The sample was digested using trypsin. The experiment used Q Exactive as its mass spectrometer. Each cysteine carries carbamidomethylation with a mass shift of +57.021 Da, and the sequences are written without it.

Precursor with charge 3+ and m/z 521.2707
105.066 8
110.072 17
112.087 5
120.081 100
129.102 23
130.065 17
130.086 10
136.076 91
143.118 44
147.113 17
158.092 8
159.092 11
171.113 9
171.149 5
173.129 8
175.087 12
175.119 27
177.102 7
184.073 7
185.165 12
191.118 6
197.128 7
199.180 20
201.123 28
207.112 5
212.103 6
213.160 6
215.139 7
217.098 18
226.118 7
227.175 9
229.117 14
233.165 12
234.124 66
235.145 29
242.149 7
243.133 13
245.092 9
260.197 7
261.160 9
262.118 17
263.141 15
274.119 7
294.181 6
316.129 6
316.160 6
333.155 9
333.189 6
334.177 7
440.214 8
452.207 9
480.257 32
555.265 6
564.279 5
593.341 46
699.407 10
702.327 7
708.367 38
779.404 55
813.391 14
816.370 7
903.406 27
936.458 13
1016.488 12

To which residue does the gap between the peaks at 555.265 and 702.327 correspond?
The step is 147.062; phenylalanine (F) has residue mass 147.068 and matches it.

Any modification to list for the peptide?
Nope.

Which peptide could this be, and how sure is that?
GIYVILSNFNHER [fairly confident, 90%]

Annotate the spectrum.
175.119 is y1, 555.265 is y4, 702.327 is y5, 816.370 is y6, 903.406 is y7, 452.207 is y7^2+, 1016.488 is y8, 171.113 is b2, 334.177 is b3, 158.092 is y1-NH3, 316.160 is b3-H2O, 143.118 is a2, 110.072 is immonium H, 112.087 is immonium R-NH3, 120.081 is immonium F, 136.076 is immonium Y

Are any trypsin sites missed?
It has none.

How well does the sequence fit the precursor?
m/z (calc) = 521.2756; error = -9.3 ppm.